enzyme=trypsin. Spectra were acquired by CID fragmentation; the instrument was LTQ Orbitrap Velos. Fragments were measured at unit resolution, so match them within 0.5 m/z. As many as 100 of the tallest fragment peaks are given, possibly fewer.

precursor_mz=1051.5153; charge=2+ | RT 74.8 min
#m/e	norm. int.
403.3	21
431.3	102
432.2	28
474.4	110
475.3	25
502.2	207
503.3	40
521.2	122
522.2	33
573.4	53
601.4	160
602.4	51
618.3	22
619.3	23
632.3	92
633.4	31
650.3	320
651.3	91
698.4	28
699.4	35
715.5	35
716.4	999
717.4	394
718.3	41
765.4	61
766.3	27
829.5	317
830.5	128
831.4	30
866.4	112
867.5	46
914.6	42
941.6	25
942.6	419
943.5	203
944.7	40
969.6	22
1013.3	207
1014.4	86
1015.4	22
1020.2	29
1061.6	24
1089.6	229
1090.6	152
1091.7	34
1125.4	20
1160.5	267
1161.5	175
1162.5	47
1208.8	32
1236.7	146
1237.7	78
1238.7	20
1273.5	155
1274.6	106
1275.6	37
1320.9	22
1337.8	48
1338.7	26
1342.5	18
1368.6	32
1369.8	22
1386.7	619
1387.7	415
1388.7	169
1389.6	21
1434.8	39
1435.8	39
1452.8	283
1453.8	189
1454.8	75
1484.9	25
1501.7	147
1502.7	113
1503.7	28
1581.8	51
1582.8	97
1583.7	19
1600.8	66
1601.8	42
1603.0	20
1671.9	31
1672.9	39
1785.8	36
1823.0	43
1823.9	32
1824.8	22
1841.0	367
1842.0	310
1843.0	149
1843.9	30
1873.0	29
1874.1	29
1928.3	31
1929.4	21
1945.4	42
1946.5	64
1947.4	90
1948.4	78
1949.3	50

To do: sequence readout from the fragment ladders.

The precursor m/z of 1051.5153 at charge 2+ translates to a neutral mass of 2101.016 Da.

y ions in order from the C-terminus, measured from water plus a proton (19.018):
y 521.2: +502.2 = residues left unassigned
y 650.3: +129.1 = E
y 765.4: +115.1 = D
y 866.4: +101.0 = T
y 1013.3: +146.9 = F
y 1160.5: +147.2 = F
y 1273.5: +113.0 = L/I
y 1386.7: +113.2 = L/I
y 1501.7: +115.0 = D
y 1600.8: +99.1 = V
y 1671.9: +71.1 = A
y 1785.8: +113.9 = N
What remains between the final y ion and the whole peptide (MH+)? 316.2 = S with the terminal +229.16

b ions: N-terminus first, starting mass one proton (1.007):
b2 431.3: +430.3 = a gap (could be N + S, after taking off the terminal +229.16, in either order)
b3 502.2: +70.9 = A
b4 601.4: +99.2 = V
b5 716.4: +115.0 = D
b6 829.5: +113.1 = L/I
b7 942.6: +113.1 = L/I
b8 1089.6: +147.0 = F
b9 1236.7: +147.1 = F
b10 1337.8: +101.1 = T
b11 1452.8: +115.0 = D
b12 1581.8: +129.0 = E
b 1841.0: +259.2 = a gap (could be C + R, or M + Q, in either order)
From the end of the b ladder to the whole peptide (MH+, less water): 243.0 = a gap (could be D + Q, or E + N, or G + W, or R + S, in either order)

Reading, N- to C-terminus: [+229.1629]-SNAVDLLFFTDE<259.2><243.0> (unresolved stretches are given as masses). Mass does not tell L from I, so L stands for either.

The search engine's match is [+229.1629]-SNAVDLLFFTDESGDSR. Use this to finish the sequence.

SGD weighs 259.080, for the gap of 259.2.
SR weighs 243.133, for the gap of 243.0.
Calculated mass 2101.017 Da; observed 2101.016 Da.

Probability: 99%
Ions assigned:
403.3 → a2
431.3 → b2
432.2 → b2 13C
474.4 → a3
502.2 → b3
521.2 → y5
522.2 → y5 13C
573.4 → a4
601.4 → b4
602.4 → b4 13C
632.3 → y6-H2O
633.4 → y6-H2O 13C
650.3 → y6
651.3 → y6 13C
698.4 → b5-H2O
699.4 → b5-NH3
716.4 → b5
717.4 → b5 13C
765.4 → y7
766.3 → y7 13C
829.5 → b6
830.5 → b6 13C
866.4 → y8
867.5 → y8 13C
914.6 → a7
942.6 → b7
943.5 → b7 13C
1013.3 → y9
1014.4 → y9 13C
1061.6 → a8
1089.6 → b8
1090.6 → b8 13C
1160.5 → y10
1161.5 → y10 13C
1208.8 → a9
1236.7 → b9
1237.7 → b9 13C
1273.5 → y11
1274.6 → y11 13C
1337.8 → b10
1338.7 → b10 13C
1368.6 → y12-H2O
1369.8 → y12-H2O 13C
1386.7 → y12
1387.7 → y12 13C
1434.8 → b11-H2O
1435.8 → b11-NH3
1452.8 → b11
1453.8 → b11 13C
1501.7 → y13
1502.7 → y13 13C
1581.8 → b12
1582.8 → y14-H2O
1600.8 → y14
1601.8 → y14 13C
1671.9 → y15
1672.9 → y15 13C
1785.8 → y16
1841.0 → b15
1842.0 → b15 13C